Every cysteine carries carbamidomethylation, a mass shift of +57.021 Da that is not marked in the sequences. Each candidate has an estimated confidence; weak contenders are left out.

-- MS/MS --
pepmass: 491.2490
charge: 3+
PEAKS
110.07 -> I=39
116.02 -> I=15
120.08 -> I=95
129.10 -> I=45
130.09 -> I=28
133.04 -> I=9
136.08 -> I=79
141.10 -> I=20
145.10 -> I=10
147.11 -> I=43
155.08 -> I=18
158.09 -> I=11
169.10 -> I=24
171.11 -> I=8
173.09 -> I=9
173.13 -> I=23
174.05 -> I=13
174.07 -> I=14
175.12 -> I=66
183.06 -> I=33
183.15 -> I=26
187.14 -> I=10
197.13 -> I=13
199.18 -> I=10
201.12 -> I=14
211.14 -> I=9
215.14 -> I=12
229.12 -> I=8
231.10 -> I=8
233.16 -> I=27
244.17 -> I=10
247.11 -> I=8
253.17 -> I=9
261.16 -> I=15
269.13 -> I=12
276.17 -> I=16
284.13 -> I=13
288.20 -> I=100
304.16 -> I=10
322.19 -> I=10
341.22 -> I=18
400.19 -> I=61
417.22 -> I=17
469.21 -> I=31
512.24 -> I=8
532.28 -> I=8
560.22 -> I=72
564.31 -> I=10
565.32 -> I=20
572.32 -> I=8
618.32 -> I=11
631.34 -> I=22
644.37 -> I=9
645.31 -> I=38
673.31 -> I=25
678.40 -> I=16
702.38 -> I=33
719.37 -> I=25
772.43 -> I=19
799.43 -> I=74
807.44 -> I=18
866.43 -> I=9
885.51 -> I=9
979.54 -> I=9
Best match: RGADCLPAVEDIR - firm
Mass error: +0.2 ppm | Share of listed intensity explained: 35% | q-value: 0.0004 | Measured neutral mass: 1470.725 Da | Residues the ladder does not order: R1-D4, E10-D11
Peaks accounted for: 133.04 immonium C(cam); 158.09 y1-NH3; 175.12 y1; 288.20 y2; 400.19 b4; 512.24 internal-PAVED; 532.28 y4; 560.22 b5; 631.34 y5; 645.31 a6; 673.31 b6; 702.38 y6; 799.43 y7

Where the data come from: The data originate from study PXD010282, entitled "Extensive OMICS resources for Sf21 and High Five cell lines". The study covers Spodoptera frugiperda and Trichoplusia ni. Protease: trypsin. The peak lists were processed by MaxQuant, which moves fragments of known charge to their 1+ m/z.